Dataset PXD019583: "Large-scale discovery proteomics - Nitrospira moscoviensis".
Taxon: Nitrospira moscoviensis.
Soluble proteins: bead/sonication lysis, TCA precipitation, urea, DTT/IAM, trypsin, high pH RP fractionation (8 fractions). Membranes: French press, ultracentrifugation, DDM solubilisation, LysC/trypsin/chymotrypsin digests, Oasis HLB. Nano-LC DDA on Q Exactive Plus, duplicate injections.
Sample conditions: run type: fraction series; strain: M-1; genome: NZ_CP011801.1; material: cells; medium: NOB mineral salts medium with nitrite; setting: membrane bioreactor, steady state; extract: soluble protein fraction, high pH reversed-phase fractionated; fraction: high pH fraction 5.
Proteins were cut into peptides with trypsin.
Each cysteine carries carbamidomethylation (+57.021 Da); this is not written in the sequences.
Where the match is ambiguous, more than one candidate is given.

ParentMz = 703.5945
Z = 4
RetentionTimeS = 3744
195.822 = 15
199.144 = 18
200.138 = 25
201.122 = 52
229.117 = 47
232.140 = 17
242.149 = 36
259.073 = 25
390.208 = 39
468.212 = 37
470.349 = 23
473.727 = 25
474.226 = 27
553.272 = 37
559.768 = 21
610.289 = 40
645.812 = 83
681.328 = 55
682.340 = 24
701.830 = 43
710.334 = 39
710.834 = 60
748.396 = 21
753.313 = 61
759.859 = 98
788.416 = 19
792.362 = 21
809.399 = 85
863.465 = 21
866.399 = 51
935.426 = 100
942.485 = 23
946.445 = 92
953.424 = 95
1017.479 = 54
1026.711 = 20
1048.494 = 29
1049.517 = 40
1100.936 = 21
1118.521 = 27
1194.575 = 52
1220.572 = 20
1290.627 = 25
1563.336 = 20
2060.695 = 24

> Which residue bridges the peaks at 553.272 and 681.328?
The difference is 128.056, which corresponds to glutamine (Q), residue mass 128.059.

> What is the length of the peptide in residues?
26 residues long.

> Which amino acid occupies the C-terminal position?
Arginine, written R.

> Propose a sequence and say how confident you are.
TLNHGDDISLQVVEATTAHQQYGTGR (prob. 0.99)

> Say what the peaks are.
* 199.144 = internal-VV
* 201.122 = internal-IS
* 229.117 = internal-DI
* 232.140 = y2
* 242.149 = internal-LQ
* 390.208 = y4
* 468.212 = b9-H2O(2+)
* 473.727 = y8(2+)
* 474.226 = y8(2+) 13C
* 553.272 = y5
* 559.768 = y10(2+)
* 610.289 = y11(2+)
* 645.812 = y12(2+)
* 681.328 = y6
* 710.334 = y13(2+)
* 710.834 = y13(2+) 13C
* 753.313 = b7
* 759.859 = y14(2+)
* 792.362 = y7-NH3
* 809.399 = y7
* 866.399 = b8
* 935.426 = b9-H2O
* 946.445 = y8
* 953.424 = b9
* 1017.479 = y9
* 1048.494 = b10-H2O
* 1118.521 = y10
* 1194.575 = b11
* 1290.627 = y12

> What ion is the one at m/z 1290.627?
The ion y12 gives the peak at m/z 1290.627; it corresponds to the last 12 residues (ATTAHQQYGTGR), charge 1+.

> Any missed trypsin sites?
None.

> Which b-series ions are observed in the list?
b7, b8, b9 and b11.